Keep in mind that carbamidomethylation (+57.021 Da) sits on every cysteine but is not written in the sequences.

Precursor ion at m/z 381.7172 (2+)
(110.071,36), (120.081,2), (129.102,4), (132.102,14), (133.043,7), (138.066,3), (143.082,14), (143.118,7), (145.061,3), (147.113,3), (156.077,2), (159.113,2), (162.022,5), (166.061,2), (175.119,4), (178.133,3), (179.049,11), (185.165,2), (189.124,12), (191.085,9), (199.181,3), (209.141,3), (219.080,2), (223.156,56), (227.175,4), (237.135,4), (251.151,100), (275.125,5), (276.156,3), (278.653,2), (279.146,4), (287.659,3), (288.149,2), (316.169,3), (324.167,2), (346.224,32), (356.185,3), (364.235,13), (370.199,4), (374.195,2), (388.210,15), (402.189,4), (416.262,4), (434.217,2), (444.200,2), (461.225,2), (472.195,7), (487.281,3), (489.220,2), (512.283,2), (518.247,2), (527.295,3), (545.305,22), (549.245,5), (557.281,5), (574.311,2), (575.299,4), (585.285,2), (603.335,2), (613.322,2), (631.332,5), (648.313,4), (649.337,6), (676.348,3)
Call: LHHVSGL
Match confidence: fairly confident
Mods: none; Calculated mass: 761.4184 Da; Intensity explained: 58%; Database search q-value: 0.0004; Specificity: one end was not made by the enzyme
Peak labels: 251.151 (b2); 223.156 (a2); 110.071 (Imm-H); 388.210 (b3); 132.102 (y1); 189.124 (y2); 649.337 (y6); 275.125 (int(HH)); 631.332 (b6); 237.135 (int(HV)); 370.199 (b3-H2O); 487.281 (b4); 145.061 (int(SG)); 276.156 (y3); 287.659 (b5^2); 316.169 (b6^2); 209.141 (int(HV-CO)); 613.322 (b6-H2O); 374.195 (int(HHV)); 324.167 (int(HVS)); 278.653 (b5-H2O^2); 603.335 (a6); 512.283 (y5); 461.225 (int(HHVS)); 574.311 (b5)

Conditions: Source organism: Danio rerio. Experimental condition: material: gut; genotype: wild type. Proteolysis was carried out with trypsin. The instrument was Orbitrap Exploris 480, and the fragmentation method was HCD.